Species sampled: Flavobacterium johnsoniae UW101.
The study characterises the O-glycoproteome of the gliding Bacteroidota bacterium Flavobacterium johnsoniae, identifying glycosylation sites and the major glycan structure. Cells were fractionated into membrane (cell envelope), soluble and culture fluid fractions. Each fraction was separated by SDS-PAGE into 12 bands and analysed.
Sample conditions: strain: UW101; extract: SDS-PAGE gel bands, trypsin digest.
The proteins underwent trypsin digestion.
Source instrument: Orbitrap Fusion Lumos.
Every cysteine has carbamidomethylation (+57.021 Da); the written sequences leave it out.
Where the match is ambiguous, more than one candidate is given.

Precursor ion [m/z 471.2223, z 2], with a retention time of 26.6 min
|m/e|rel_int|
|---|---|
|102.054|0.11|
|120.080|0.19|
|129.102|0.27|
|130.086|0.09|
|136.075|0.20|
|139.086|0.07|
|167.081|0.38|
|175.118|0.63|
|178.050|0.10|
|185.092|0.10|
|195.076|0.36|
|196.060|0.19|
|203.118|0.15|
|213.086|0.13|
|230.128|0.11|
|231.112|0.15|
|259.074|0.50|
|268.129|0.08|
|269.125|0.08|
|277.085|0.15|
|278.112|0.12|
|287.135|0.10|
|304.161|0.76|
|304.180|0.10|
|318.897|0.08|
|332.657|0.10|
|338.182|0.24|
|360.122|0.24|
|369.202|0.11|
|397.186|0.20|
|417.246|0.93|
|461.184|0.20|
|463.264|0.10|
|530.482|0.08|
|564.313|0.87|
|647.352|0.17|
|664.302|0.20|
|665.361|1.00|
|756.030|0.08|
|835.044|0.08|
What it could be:
1. EM[+15.9949]TFIER, 0.99
Modified residues: oxidation on M2 | Molecular formula: C40H64N10O14S | Calculated mass: 940.4324 Da | Mass error: -2.5 ppm | Share of listed intensity explained: 59% | Bonds covered: 5 of 6 | Taxon: Flavobacterium johnsoniae | Stretches of unproven order: E1-M2
Fragment matches:
ion	m/z
y1	175.118
y2	304.161
y3	417.246
y4	564.313
y5	665.361
b2	277.085
y2-NH3	287.135
y5-H2O	647.352
b2-CH4SO	213.086
b2-H2O	259.074
b3-H2O	360.122
a1	102.054
imm. F	120.080